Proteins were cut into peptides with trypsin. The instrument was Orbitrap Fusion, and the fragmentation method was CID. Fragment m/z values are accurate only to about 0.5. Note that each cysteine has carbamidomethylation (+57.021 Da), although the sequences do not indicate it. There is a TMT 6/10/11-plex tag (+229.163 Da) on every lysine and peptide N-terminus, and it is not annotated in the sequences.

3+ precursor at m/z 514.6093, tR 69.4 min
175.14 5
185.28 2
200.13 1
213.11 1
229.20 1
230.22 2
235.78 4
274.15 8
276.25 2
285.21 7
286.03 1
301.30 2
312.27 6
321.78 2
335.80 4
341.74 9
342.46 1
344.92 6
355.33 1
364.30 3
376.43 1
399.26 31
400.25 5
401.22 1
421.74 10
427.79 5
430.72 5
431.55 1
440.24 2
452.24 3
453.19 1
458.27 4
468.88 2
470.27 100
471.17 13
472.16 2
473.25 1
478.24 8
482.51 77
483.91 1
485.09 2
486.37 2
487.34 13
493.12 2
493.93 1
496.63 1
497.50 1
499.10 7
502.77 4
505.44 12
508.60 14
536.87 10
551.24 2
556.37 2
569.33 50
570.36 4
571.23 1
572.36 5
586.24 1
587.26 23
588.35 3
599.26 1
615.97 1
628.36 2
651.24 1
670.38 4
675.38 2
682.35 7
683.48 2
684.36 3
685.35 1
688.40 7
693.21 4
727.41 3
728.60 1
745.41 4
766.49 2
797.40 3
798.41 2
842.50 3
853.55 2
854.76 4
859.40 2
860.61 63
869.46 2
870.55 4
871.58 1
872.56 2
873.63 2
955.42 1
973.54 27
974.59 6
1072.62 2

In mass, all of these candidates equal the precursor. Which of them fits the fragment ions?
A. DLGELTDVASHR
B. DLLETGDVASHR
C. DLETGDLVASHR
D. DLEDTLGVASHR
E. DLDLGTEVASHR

(C)
b and y ions matched in the spectrum: 15 for A, 19 for B, 25 for C, 17 for D and 16 for E.

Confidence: very strong
Interpreted peaks: 175.14: y1, 235.78: y4 2+, 312.27: y2, 341.74: y6 2+, 399.26: y3, 400.25: y3 isotope, 421.74: b6-H2O 2+, 427.79: y8 2+, 430.72: b6 2+, 452.24: y4-H2O, 453.19: y4-H2O isotope, 458.27: b2, 470.27: y4, 471.17: y4 isotope, 478.24: y9 2+ or b7-H2O 2+, 487.34: b7 2+, 508.60: prec-H2O 3+, 536.87: b8 2+, 569.33: y5, 570.36: y5 isotope, 572.36: b9 2+, 587.26: b3, 588.35: b3 isotope, 670.38: b4-H2O, 675.38: b11-H2O 2+, 682.35: y6, 683.48: y6 isotope, 684.36: b11 2+, 688.40: b4, 727.41: b5-H2O, 728.60: b5-H2O isotope, 745.41: b5, 797.40: y7, 860.61: b6, 973.54: b7, 974.59: b7 isotope, 1072.62: b8